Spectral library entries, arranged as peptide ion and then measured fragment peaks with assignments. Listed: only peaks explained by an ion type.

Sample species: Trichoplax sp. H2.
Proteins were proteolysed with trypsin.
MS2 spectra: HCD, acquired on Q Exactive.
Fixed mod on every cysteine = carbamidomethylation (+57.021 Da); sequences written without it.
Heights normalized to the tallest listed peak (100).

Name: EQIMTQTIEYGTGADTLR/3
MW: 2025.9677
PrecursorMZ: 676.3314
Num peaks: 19
101.071 20 imm(Q)
102.055 16 a1
129.066 19 int GA
136.075 100 imm(Y)
175.119 32 y1
216.098 17 int GTG
230.113 83 a2
240.097 33 b2-18
258.108 25 b2
353.181 28 b3-18
386.699 17 y8-18^2
389.251 29 y3
575.309 13 y5
632.336 32 y6
733.387 17 y7
790.403 35 y8
953.466 27 y9
1064.494 16 y10-18
1082.505 19 y10
Probability correct: 99%

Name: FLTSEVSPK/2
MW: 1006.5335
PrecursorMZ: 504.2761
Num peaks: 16
70.066 37 imm(P)
72.082 26 imm(V)
74.061 11 imm(T)
84.045 14 imm(E-18)
84.082 19 imm(K-17)
86.097 100 imm(L/I)
120.081 85 imm(F)
129.103 35 y1-18
130.086 9 y1-17
147.113 17 y1
233.165 59 a2
244.166 17 y2
261.159 18 b2
331.197 9 y3
646.341 7 y6
747.390 23 y7
Probability correct: 99%

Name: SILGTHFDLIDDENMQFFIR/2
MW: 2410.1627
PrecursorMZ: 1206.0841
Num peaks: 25
173.127 25 a2
175.118 89 y1
201.122 26 b2
581.338 21 a6
582.337 22 y4
591.319 44 b6-18
609.331 46 b6
756.395 18 b7
871.428 52 b8
970.447 57 y15^2
984.507 48 b9
1084.520 24 y8
1097.592 23 b10
1106.022 24 y18^2
1197.089 68 precursor-18^2
1197.576 98 precursor-17^2
1199.550 54 y9
1314.570 93 y10
1427.655 55 y11
1540.739 44 y12
1541.748 48 y12 13C
1655.775 82 y13
1802.824 75 y14
1803.834 100 y14 13C
1939.880 18 y15
Probability correct: 99%

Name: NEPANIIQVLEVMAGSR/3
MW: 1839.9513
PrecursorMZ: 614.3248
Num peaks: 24
129.065 14 int AG
175.118 62 y1
200.138 28 int NI-28
215.138 15 int LE-28
216.097 46 a2
226.081 15 b2-18
228.132 15 int NI
242.148 27 int IQ
243.132 25 int LE
244.091 73 b2
283.139 26 int PAN
319.171 53 y3
341.219 14 int NII
390.208 66 y4
396.223 27 int PANI
521.250 68 y5
620.314 100 y6
622.288 15 b6-17
639.304 52 b6
749.352 89 y7
862.443 57 y8
961.502 44 y9
979.516 17 b9
1089.570 46 y10
Probability correct: 99%